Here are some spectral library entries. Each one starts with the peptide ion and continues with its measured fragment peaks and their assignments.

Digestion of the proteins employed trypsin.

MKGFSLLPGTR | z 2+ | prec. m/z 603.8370
[
	mass 209.1400; height 55
	mass 292.1343; height 66
	mass 301.1590; height 20
	mass 333.1995; height 68
	mass 354.2245; height 47
	mass 357.1636; height 57
	mass 358.2170; height 48
	mass 361.1858; height 110
	mass 370.2115; height 81
	mass 373.2250; height 53
	mass 386.2468; height 47
	mass 400.2271; height 18
	mass 402.2141; height 55
	mass 403.1528; height 85
	mass 414.1884; height 66
	mass 430.2428; height 138; label y4+
	mass 447.2124; height 35; label b4-NH3+
	mass 450.2152; height 46
	mass 515.3007; height 12
	mass 521.2726; height 96
	mass 525.3152; height 59; label y5-H2O+
	mass 538.3265; height 61; label y10++
	mass 543.3333; height 56; label y5+
	mass 595.3218; height 53; label prec-NH3++
	mass 610.3269; height 49
	mass 630.3571; height 41
	mass 651.3215; height 31
	mass 656.4094; height 79; label y6+
	mass 658.4166; height 76
	mass 676.4528; height 42
	mass 684.3870; height 44
	mass 701.4298; height 54
	mass 721.3651; height 42
	mass 740.3616; height 42
	mass 743.4417; height 229; label y7+
	mass 744.4031; height 32
	mass 745.4536; height 41
	mass 749.6247; height 29
	mass 753.6785; height 15
	mass 777.4322; height 23; label b7+
	mass 789.3528; height 31
	mass 871.8539; height 19
	mass 887.4510; height 39
	mass 890.5144; height 153; label y8+
	mass 901.4332; height 57
	mass 901.5413; height 68
	mass 905.5060; height 37
	mass 947.3413; height 22
	mass 947.5327; height 1000; label y9+
	mass 947.6207; height 36
	mass 947.8326; height 36
	mass 948.5681; height 97
	mass 951.3282; height 21
	mass 953.2935; height 32
	mass 995.5049; height 21
	mass 1000.4924; height 44
	mass 1009.2567; height 28
	mass 1076.6304; height 33
	mass 1088.5640; height 47
	mass 1206.6646; height 459; label prec+
]
Est. probability: 99%

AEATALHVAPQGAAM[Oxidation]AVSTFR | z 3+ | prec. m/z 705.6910
[
	mass 200.1029; height 73; label int(GAA)
	mass 237.1288; height 92
	mass 268.1646; height 73; label int(VAP)
	mass 272.1275; height 99; label b3+
	mass 283.1368; height 75; label int(PQG)
	mass 290.1567; height 90
	mass 322.1865; height 71; label y2+
	mass 324.6797; height 81
	mass 361.1486; height 76
	mass 371.1996; height 79
	mass 382.2140; height 181
	mass 383.1537; height 65
	mass 414.7118; height 73
	mass 421.2535; height 136; label int(ALHV)
	mass 423.2373; height 71; label y3+
	mass 424.2325; height 65
	mass 427.2220; height 106
	mass 428.2576; height 75
	mass 445.7396; height 95
	mass 450.2203; height 83
	mass 465.2471; height 75
	mass 472.2549; height 151; label b10-H2O++
	mass 476.1984; height 60
	mass 479.2694; height 68
	mass 483.2133; height 81
	mass 493.2393; height 68; label y4-NH3+
	mass 494.2675; height 306
	mass 506.2862; height 71
	mass 510.2588; height 610; label y4+
	mass 513.7598; height 76; label y10++
	mass 522.2924; height 62
	mass 536.2842; height 74; label b11-H2O++
	mass 538.2885; height 189
	mass 545.2825; height 94; label b11++
	mass 551.3057; height 77
	mass 565.3473; height 78
	mass 572.2471; height 69; label int(PQGAAM[Oxidation])
	mass 573.7961; height 310; label b12++
	mass 578.2865; height 155
	mass 581.3145; height 80
	mass 587.3018; height 68
	mass 591.3204; height 67; label y5-H2O+
	mass 593.3386; height 331
	mass 596.7891; height 64
	mass 599.2725; height 79
	mass 600.7979; height 84; label b13-NH3++
	mass 601.8146; height 93
	mass 608.7861; height 68
	mass 609.3290; height 1000; label y5+
	mass 609.8185; height 288
	mass 616.2794; height 65
	mass 617.7952; height 73; label y12-NH3++
	mass 623.6973; height 63
	mass 627.8423; height 74
	mass 661.7382; height 85
	mass 664.3687; height 171
	mass 666.3576; height 106; label a7+
	mass 680.3679; height 652; label y6+
	mass 684.6954; height 110
	mass 694.3441; height 124; label b7+
	mass 702.3765; height 172
	mass 718.3495; height 139; label b15++
	mass 718.4028; height 90
	mass 725.3204; height 97
	mass 735.3693; height 72
	mass 747.8868; height 87
	mass 750.4021; height 64
	mass 763.4015; height 437; label y7-CH4SO+
	mass 779.4685; height 66
	mass 793.4084; height 174; label b8+
	mass 794.4271; height 222
	mass 804.4164; height 83
	mass 815.4520; height 228
	mass 827.3760; height 135
	mass 827.4043; height 335; label y7+
	mass 834.4427; height 224; label y8-CH4SO+
	mass 835.4469; height 240; label y8-CH4SO+ 13C
	mass 838.4697; height 69
	mass 846.4431; height 162; label b9-H2O+
	mass 864.4457; height 412
	mass 864.4619; height 504; label b9+
	mass 889.4782; height 155
	mass 891.4619; height 76
	mass 898.4335; height 242; label y8+
	mass 905.4766; height 103; label y9-CH4SO+
	mass 917.9812; height 101
	mass 922.4734; height 157; label y18++
	mass 922.9894; height 115
	mass 946.5087; height 103
	mass 957.9926; height 69; label y19++
	mass 958.9947; height 476
	mass 963.4866; height 84
	mass 971.4909; height 82
	mass 1017.4626; height 64
	mass 1026.4777; height 188
	mass 1090.5649; height 70; label y11-CH4SO+
	mass 1147.5811; height 79
	mass 1217.6174; height 110; label b13+
	mass 1218.6362; height 65
	mass 1251.6296; height 76; label y12+
]
Est. probability: 99%

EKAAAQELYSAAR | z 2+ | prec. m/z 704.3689
[
	mass 187.1212; height 28
	mass 214.1246; height 22
	mass 222.1294; height 52
	mass 229.1297; height 26; label y2-NH3+
	mass 279.1487; height 23
	mass 300.1627; height 48; label b6++
	mass 302.1672; height 26
	mass 311.1788; height 23
	mass 313.1360; height 21
	mass 326.2106; height 21
	mass 328.1946; height 22
	mass 329.1906; height 71
	mass 329.2045; height 26
	mass 330.1882; height 37
	mass 355.1797; height 27
	mass 356.1648; height 23; label b7-NH3++
	mass 371.2297; height 21
	mass 372.2403; height 26
	mass 382.2118; height 36; label b4-H2O+
	mass 393.1978; height 32
	mass 397.2496; height 24
	mass 399.2354; height 35
	mass 404.2309; height 54; label y4+
	mass 410.2017; height 32
	mass 417.1902; height 24
	mass 423.1974; height 23
	mass 425.2567; height 25
	mass 426.2156; height 26
	mass 441.2387; height 37
	mass 443.2144; height 22
	mass 471.2038; height 21
	mass 471.2600; height 40; label b5+
	mass 474.7529; height 23
	mass 482.2312; height 22
	mass 486.2613; height 105
	mass 491.2268; height 24
	mass 492.2122; height 22
	mass 495.2299; height 31
	mass 506.2094; height 33
	mass 509.2732; height 21
	mass 514.7787; height 24
	mass 525.2040; height 22
	mass 527.2499; height 21
	mass 558.2194; height 26
	mass 558.2971; height 24
	mass 560.7509; height 31
	mass 567.2928; height 101; label y5+
	mass 587.2804; height 36
	mass 596.2499; height 41
	mass 639.8397; height 102; label y12++
	mass 639.8574; height 27
	mass 643.7883; height 22
	mass 645.2183; height 32
	mass 646.8011; height 27
	mass 651.2760; height 56
	mass 653.2596; height 23
	mass 664.3357; height 23
	mass 673.8224; height 29
	mass 680.3804; height 39; label y6+
	mass 681.8556; height 21
	mass 687.2758; height 33
	mass 688.2894; height 22
	mass 695.3660; height 102; label prec-H2O++
	mass 695.8425; height 22; label prec-NH3++
	mass 695.8636; height 179
	mass 696.3193; height 55
	mass 697.3540; height 25
	mass 710.3511; height 73; label b7-H2O+
	mass 712.3331; height 21
	mass 733.3578; height 21
	mass 766.2786; height 26
	mass 766.3092; height 96
	mass 767.2787; height 29
	mass 789.3404; height 69
	mass 800.9433; height 24
	mass 809.4100; height 71; label y7+
	mass 835.3288; height 60
	mass 845.4046; height 47
	mass 853.2904; height 43
	mass 853.3376; height 362
	mass 860.3794; height 117
	mass 924.3732; height 322
	mass 924.6563; height 23
	mass 937.4753; height 244; label y8+
	mass 947.4083; height 185
	mass 990.4949; height 46; label y9-H2O+
	mass 993.3939; height 74
	mass 1008.5089; height 166; label y9+
	mass 1011.4039; height 643
	mass 1047.0337; height 41
	mass 1069.4547; height 27
	mass 1079.5490; height 224; label y10+
	mass 1110.4773; height 31
	mass 1144.4971; height 23
	mass 1150.5703; height 115
	mass 1150.5865; height 138; label y11+
	mass 1162.5034; height 38
	mass 1208.4962; height 29
	mass 1225.4854; height 178
	mass 1407.7296; height 1000; label prec+
]
Est. probability: 99%